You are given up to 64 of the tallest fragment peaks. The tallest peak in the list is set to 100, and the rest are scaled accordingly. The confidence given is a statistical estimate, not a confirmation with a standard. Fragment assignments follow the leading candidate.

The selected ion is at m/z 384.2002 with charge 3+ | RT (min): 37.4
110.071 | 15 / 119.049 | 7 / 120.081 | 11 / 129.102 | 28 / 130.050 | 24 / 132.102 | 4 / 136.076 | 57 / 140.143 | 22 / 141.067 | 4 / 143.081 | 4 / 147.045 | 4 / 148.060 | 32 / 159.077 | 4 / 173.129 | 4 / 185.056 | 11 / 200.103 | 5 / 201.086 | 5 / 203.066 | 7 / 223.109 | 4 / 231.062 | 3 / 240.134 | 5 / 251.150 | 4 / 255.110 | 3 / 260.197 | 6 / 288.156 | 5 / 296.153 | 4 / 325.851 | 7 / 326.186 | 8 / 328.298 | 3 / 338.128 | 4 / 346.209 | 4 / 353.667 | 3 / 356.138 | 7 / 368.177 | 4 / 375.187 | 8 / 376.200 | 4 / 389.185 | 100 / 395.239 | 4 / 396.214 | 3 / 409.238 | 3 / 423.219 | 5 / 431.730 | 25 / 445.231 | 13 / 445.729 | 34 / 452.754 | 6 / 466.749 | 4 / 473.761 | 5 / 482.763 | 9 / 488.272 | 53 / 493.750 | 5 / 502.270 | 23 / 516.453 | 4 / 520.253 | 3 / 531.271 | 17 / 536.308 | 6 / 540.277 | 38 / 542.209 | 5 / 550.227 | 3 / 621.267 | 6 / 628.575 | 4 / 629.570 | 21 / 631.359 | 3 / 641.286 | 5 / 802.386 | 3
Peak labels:
- y1 +E, 148.060
- y7++, 482.763
- y8++ +D, 540.277
- b5, 621.267
- b6++ +R, 389.185
- b7++ +L, 445.729
- b8++ +L, 502.270
- y1-H2O, 130.050
- y7-H2O++, 473.761
- y8-H2O++, 531.271
- a2, 159.077
- internal DRYD, 550.227
- imm Y, 136.076
Peptide candidates:
1. ADRYDRLLE 99%
Explained intensity: 47%; Backbone bonds with an ion: 6 of 8; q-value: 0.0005; Protein match: CTP synthase 1 (CTPS1, P17812); Species: Homo sapiens; Precursor neutral mass: 1149.579 Da; Order not shown by the fragments: R3-D5

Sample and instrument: Species in the dataset: Escherichia coli and Homo sapiens. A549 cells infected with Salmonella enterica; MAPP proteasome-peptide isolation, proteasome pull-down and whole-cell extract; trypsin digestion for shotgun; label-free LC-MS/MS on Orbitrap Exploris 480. Recorded for this sample: strain: A549; material: cells. There was no protease digestion in this experiment. Setup: Orbitrap Exploris 480, HCD.